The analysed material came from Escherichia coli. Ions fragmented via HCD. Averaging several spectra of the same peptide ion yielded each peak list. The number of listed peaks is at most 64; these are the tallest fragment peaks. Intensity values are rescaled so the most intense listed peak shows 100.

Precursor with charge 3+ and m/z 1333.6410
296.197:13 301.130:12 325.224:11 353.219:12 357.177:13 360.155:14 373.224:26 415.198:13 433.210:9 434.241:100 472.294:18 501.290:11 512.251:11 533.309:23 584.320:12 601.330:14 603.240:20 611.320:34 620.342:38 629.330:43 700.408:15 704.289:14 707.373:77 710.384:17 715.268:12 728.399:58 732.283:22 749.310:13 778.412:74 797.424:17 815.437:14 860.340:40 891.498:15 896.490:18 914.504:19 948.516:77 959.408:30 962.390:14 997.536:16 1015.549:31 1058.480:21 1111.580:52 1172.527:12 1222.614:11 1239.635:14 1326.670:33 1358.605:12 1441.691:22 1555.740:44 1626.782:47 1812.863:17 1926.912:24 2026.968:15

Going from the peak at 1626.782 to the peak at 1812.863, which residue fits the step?
Subtraction gives 186.081, which matches the residue mass of tryptophan (W) (186.079).

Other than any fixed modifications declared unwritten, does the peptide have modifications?
No, there is none to report.

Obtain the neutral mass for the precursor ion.
Evaluating 3 × (m/z − 1.00728) gives 3997.901 Da.

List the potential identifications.
EVFGPVVSVTPFDNEEQVVNWANDSQYGLASSVWTK
Assignment confidence: almost certain

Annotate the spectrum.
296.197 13 internal-PVV
301.130 12 internal-NW
325.224 11 n/a
353.219 12 internal-GPVV
357.177 13 internal-EQV
360.155 14 internal-PFD
373.224 26 n/a
415.198 13 b4-H2O
433.210 9 b4
434.241 100 y3
472.294 18 n/a
501.290 11 n/a
512.251 11 b5-H2O
533.309 23 y4
584.320 12 n/a
601.330 14 a6
603.240 20 internal-PFDNE
611.320 34 b6-H2O
620.342 38 y5
629.330 43 b6
700.408 15 a7
704.289 14 n/a
707.373 77 y6
710.384 17 b7-H2O
715.268 12 n/a
728.399 58 b7
732.283 22 internal-PFDNEE
749.310 13 n/a
778.412 74 y7
797.424 17 b8-H2O
815.437 14 b8
860.340 40 n/a
891.498 15 y8
896.490 18 b9-H2O
914.504 19 b9
948.516 77 y9
959.408 30 n/a
962.390 14 n/a
997.536 16 b10-H2O
1015.549 31 b10
1058.480 21 n/a
1111.580 52 y10
1172.527 12 n/a
1222.614 11 y11-NH3
1239.635 14 y11
1326.670 33 y12
1358.605 12 n/a
1441.691 22 y13
1555.740 44 y14
1626.782 47 y15
1812.863 17 y16
1926.912 24 y17
2026.968 15 n/a

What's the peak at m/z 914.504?
Assignment for m/z 914.504: b9, i.e. the first 9 residues (EVFGPVVSV), charge 1+.

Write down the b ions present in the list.
b4, b6, b7, b8, b9 and b10.

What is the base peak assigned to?
The m/z 434.241 peak is y3, meaning the last 3 residues (WTK), charge 1+.